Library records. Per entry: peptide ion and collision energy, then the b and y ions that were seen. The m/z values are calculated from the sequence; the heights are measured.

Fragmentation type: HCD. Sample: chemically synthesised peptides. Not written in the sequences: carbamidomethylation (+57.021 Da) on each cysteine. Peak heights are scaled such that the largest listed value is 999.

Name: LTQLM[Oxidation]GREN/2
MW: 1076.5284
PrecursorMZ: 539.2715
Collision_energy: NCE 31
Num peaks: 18
133.061 70 y1
215.139 400 b2
262.103 40 y2
311.634 90 y5 2+
343.198 290 b3
368.176 50 y6 2+
418.204 30 y3
432.206 270 y7 2+
456.282 100 b4
475.226 779 y4
482.729 280 y8 2+
603.317 40 b5
622.261 859 y5
735.345 999 y6
816.440 60 b7
863.404 749 y7
945.482 40 b8
964.452 230 y8

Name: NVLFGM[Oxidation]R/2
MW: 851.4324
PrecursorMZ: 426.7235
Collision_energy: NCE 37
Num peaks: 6
175.119 619 y1
214.119 999 b2
327.203 143 b3
379.176 523 y3
526.244 761 y4
639.328 571 y5

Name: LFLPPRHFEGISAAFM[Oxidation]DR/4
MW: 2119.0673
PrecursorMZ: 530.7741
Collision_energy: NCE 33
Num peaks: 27
175.119 270 y1
261.160 999 b2
290.146 190 y2
292.628 250 y4 2+
328.147 100 y5 2+
374.244 150 b3
437.181 619 y3
489.270 40 b13 3+
504.793 20 b8 2+
569.314 60 b9 2+
582.951 60 y15 3+
584.250 749 y4
597.825 350 b10 2+
654.367 120 b11 2+
655.287 410 y5
697.883 130 b12 2+
726.324 140 y6
733.401 70 b13 2+
768.920 30 b14 2+
813.356 190 y7
825.396 80 y14 2+
861.509 50 b7
873.923 70 y15 2+
983.461 10 y9
1008.578 10 b8
1137.620 10 b9
1194.642 50 b10

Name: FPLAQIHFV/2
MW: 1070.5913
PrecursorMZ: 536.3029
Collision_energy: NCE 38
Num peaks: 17
118.086 10 y1
245.128 350 b2
265.155 340 y2
322.182 20 y5 2+
358.213 60 b3
402.214 999 y3
404.229 110 b7 2+
429.250 60 b4
462.769 180 y8 2+
515.298 170 y4
557.308 120 b5
643.356 100 y5
670.392 100 b6
714.393 549 y6
807.451 90 b7
827.477 360 y7
924.530 60 y8

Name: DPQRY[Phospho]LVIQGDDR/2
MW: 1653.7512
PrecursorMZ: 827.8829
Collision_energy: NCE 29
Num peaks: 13
175.119 40 y1
290.146 90 y2
462.194 20 y4
590.253 30 y5
657.814 10 y10 2+
703.337 20 y6
770.369 999 y12 2+
802.405 10 y7
952.429 10 b7
1065.513 20 b8
1250.593 30 b10
1365.620 40 b11
1480.647 10 b12

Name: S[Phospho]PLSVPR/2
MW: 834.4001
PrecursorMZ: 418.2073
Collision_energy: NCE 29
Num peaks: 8
175.119 370 y1
229.640 70 y4 2+
265.058 290 b2
371.240 549 y3
378.142 30 b3
458.272 999 y4
465.174 30 b4
571.356 789 y5

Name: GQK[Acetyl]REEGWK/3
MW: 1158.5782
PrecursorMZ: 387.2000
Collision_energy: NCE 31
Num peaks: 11
147.113 639 y1
186.087 260 b2
333.192 120 y2
390.214 280 y3
402.704 280 y6 2+
487.756 999 y7 2+
512.294 20 b4
519.256 80 y4
648.299 60 y5
770.379 60 b6
827.401 100 b7

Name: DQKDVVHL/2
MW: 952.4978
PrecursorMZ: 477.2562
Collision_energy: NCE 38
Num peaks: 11
132.102 180 y1
244.093 120 b2
269.161 999 y2
368.229 150 y3
372.188 40 b3
467.298 60 y4
487.215 130 b4
582.325 170 y5
586.283 140 b5
685.352 110 b6
710.420 170 y6

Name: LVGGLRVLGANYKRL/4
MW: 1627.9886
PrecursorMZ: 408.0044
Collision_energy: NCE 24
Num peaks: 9
213.160 40 b2
347.206 20 y5 2+
416.298 20 y3
453.945 20 y12 3+
472.953 999 y13 3+
505.975 330 y14 3+
579.361 20 y4
693.404 20 y5
708.925 40 y13 2+